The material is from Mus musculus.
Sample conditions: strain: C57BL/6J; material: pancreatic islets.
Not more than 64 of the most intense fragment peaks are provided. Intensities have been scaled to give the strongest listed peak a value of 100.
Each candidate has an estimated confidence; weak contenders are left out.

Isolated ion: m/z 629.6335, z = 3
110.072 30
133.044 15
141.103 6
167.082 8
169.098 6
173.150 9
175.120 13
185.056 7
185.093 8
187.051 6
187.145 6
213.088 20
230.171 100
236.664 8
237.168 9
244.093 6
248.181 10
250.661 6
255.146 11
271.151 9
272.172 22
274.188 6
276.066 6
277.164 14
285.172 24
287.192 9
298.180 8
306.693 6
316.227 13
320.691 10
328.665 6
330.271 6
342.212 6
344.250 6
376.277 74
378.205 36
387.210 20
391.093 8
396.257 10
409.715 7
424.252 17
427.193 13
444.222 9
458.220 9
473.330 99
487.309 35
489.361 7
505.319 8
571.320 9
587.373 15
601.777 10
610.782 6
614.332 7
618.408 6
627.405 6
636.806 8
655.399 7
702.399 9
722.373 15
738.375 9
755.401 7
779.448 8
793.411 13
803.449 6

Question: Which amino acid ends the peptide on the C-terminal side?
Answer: K, lysine.

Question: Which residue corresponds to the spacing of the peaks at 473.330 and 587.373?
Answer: Observed 114.043, residue mass 114.043, matched to asparagine (N).

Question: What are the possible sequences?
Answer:
- [TMT6plex]-RNS[Phospho]ADC[Carbamidomethyl]ATDNPK[TMT6plex] - 99%

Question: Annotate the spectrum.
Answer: 133.044 -> imm(C(cam)), 230.171 -> tag ion, 237.168 -> y2^2, 250.661 -> b2^2, 285.172 -> b3-98^2, 320.691 -> b4-98^2, 376.277 -> y1, 378.205 -> b5-98^2, 427.193 -> b5^2, 458.220 -> b6-98^2, 473.330 -> y2, 587.373 -> y3, 601.777 -> b9-98^2, 702.399 -> y4, 755.401 -> b5-98, 803.449 -> y5

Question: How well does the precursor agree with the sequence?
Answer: Expected m/z 629.6326; deviation +1.5 ppm.

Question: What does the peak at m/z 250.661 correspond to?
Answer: The ion observed at m/z 250.661 is b2^2. It represents the first 2 residues (RN), charge 2+.

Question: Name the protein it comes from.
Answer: Transcriptional regulator ATRX (Atrx, Q61687), residues 689 to 700.

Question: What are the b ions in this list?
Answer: b2 and b5.